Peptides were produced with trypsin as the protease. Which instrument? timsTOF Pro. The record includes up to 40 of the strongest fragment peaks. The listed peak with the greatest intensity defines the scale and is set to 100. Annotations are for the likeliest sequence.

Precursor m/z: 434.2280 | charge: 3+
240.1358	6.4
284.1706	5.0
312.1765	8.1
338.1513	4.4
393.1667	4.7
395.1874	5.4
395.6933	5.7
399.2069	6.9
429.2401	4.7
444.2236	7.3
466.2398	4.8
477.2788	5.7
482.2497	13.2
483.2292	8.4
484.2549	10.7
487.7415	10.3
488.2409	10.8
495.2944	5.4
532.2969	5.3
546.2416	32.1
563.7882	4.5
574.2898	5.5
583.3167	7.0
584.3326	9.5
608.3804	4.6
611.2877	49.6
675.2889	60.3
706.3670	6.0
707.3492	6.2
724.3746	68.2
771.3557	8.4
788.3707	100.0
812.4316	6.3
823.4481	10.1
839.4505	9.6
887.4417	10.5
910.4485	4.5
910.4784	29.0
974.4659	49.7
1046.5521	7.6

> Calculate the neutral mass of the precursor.
Applying (m/z − 1.00728) × 3 yields 1299.662 Da.

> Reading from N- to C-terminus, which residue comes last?
R, arginine.

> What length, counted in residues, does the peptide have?
It contains 12 residues.

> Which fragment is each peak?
{"788.3707": "y6", "724.3746": "y6-CH4SO", "675.2889": "y5", "974.4659": "y8", "611.2877": "y5-CH4SO", "546.2416": "y4", "910.4784": "y8-CH4SO", "482.2497": "y4-CH4SO", "488.2409": "y8++ iso1", "887.4417": "y7", "487.7415": "y8++", "771.3557": "y6-NH3", "312.1765": "y2", "444.2236": "y7++", "399.2069": "y3", "495.2944": "b6-H2O", "608.3804": "b7-H2O", "563.7882": "b11++", "338.1513": "y5++"}

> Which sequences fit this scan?
#1 GVGISVLEM(+15.99)SHR 99%

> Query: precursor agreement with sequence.
A theoretical m/z of 434.2274 puts the error at +1.3 ppm.

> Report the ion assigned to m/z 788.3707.
The signal at m/z 788.3707 corresponds to y6, namely the last 6 residues (LEMSHR), charge 1+.

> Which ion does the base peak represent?
m/z 788.3707, ion y6, the last 6 residues (LEMSHR), charge 1+.

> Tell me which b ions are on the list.
b11.